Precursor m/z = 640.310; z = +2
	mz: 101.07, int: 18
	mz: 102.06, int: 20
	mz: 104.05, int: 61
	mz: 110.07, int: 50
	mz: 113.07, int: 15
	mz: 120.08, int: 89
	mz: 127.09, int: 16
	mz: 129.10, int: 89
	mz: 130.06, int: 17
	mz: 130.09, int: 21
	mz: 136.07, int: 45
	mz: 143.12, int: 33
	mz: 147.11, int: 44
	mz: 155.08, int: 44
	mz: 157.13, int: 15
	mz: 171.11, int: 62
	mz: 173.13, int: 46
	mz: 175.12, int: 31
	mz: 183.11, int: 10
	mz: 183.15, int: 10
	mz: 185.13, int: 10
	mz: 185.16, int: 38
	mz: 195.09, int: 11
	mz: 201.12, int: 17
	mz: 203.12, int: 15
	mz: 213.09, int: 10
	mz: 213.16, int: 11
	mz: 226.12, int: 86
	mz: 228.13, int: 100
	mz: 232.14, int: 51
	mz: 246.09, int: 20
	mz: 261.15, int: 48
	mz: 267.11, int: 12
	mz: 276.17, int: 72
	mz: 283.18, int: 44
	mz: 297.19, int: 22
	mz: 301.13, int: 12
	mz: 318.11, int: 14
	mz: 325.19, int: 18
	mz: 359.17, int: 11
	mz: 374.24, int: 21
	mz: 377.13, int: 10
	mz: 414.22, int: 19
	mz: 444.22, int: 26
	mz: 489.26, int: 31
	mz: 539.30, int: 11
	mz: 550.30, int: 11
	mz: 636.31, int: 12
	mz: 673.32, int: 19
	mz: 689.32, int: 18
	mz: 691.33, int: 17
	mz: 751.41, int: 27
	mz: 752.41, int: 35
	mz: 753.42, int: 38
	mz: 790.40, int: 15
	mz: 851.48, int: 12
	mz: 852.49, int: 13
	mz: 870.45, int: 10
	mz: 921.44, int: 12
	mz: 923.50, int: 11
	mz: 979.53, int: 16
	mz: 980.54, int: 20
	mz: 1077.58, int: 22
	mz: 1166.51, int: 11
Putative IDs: {"LGGMM[Oxidation]VWDLNK": "60%", "LGGMMVW[Oxidation]DLNK": "40%"}
Same sequence; the site is what is uncertain.
Ions assigned, taking the likeliest candidate: b3 at 228.13 | y1-H2O at 129.10 | b2 at 171.11 | M immonium at 104.05 | y2 at 261.15 | y1 at 147.11 | a2 at 143.12 | y4 at 489.26 | y3 at 374.24 | y1-NH3 at 130.09 | internal GGM at 246.09 | y7 at 921.44 | b4 at 359.17

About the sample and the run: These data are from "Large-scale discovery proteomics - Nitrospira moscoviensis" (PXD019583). The sample under study is from Nitrospira moscoviensis. Conditions of this sample: run type: fraction series; strain: M-1; genome: NZ_CP011801.1; material: cells; medium: NOB mineral salts medium with nitrite; setting: membrane bioreactor, steady state; extract: soluble protein fraction, high pH reversed-phase fractionated; fraction: high pH fraction 6. enzyme=trypsin. Mass spectrometer: Q Exactive.